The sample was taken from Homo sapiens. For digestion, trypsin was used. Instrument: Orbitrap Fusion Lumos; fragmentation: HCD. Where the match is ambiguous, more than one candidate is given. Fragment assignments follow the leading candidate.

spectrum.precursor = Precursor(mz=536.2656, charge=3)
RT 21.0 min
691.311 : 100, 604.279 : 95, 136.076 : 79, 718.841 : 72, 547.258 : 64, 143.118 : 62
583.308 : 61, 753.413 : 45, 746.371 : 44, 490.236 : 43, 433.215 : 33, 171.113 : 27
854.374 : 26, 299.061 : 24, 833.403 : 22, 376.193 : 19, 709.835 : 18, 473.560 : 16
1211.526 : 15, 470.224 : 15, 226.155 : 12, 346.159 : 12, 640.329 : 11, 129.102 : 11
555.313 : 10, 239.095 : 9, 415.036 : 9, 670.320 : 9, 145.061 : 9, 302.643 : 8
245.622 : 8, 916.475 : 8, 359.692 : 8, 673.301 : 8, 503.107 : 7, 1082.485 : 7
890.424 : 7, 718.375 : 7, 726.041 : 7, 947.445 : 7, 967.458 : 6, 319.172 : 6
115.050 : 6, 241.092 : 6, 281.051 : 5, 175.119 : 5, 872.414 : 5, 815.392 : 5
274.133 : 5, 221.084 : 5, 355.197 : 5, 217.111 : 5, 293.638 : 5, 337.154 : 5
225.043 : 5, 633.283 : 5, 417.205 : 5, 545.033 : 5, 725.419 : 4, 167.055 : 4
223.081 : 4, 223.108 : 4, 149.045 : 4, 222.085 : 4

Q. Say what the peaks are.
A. internal-GG = 115.050 | imm(Y) = 136.076 | a2 = 143.118 | internal-SG = 145.061 | b2 = 171.113 | y1 = 175.119 | y5²⁺ = 217.111 | internal-PK = 226.155 | y6²⁺ = 245.622 | y7²⁺ = 274.133 | y8-H2O²⁺ = 293.638 | y8²⁺ = 302.643 | y3 = 319.172 | y9-H2O²⁺ = 337.154 | y9²⁺ = 346.159 | internal-PKE = 355.197 | y4 = 376.193 | y5 = 433.215 | internal-PKED = 470.224 | y6 = 490.236 | y7 = 547.258 | internal-PKEDI = 583.308 | y8 = 604.279 | b6 = 640.329 | y14²⁺ = 670.320 | y9-H2O = 673.301 | y9 = 691.311 | y15-H2O²⁺ = 709.835 | y15²⁺ = 718.841 | a7 = 725.419 | internal-PKEDIY = 746.371 | b7 = 753.413 | y10 = 854.374 | b8 = 916.475 | y11 = 967.458 | y12 = 1082.485 | y13 = 1211.526

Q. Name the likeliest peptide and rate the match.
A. AVPKEDIYSGGGGGGSR
Confidence in the match: high
Also possible: nothing close

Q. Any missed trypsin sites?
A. 1 left uncut: after K4.

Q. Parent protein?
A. Heterogeneous nuclear ribonucleoprotein A0 (HNRNPA0, Q13151), residues 173 to 189.

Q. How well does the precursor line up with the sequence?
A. The calculated m/z comes out at 536.2655, for an error of +0.2 ppm.

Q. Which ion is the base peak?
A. Peak at m/z 691.311, assigned y9: the last 9 residues (SGGGGGGSR), charge 1+.